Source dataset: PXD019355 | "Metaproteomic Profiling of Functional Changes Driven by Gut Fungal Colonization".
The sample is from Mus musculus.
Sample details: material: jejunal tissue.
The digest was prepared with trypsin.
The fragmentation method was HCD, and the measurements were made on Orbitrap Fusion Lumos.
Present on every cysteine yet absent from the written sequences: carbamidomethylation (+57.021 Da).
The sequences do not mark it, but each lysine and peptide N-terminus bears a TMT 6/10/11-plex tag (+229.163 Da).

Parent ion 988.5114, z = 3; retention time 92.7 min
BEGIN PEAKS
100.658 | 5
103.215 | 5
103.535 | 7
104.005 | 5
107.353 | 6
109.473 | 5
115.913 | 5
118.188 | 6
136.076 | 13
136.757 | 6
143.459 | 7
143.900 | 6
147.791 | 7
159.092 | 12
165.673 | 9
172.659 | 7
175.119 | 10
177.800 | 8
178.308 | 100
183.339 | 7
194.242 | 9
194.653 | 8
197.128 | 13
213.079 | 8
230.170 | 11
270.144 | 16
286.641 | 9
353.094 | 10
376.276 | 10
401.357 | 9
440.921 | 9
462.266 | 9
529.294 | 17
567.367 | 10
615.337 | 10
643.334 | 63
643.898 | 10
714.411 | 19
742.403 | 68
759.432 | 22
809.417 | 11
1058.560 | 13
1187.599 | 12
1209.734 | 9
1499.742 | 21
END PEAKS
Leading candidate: NANNVPATPVAWPSQEGQNPSLSSIR, 0.90
Mods: only the fixed ones
Chemical formula: C125[13C]4H204N37[15N]O42
Theoretical neutral mass: 2962.5100 Da
Intensity explained: 47%
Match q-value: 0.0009
From protein: Carbamoyl-phosphate synthase [ammonia], mitochondrial (Cps1, Q8C196)
Location: 1399-1424
Precursor neutral mass: 2962.512 Da
Specificity: one end was not made by the enzyme
Ion assignments: 159.092 is imm W; 175.119 is y1; 230.170 is whole tag; 270.144 is int(PAT); 462.266 is y4; 529.294 is b3; 615.337 is a4; 643.334 is b4; 714.411 is a5; 742.403 is b5; 759.432 is y7; 1058.560 is y10; 1187.599 is y11; 1499.742 is y14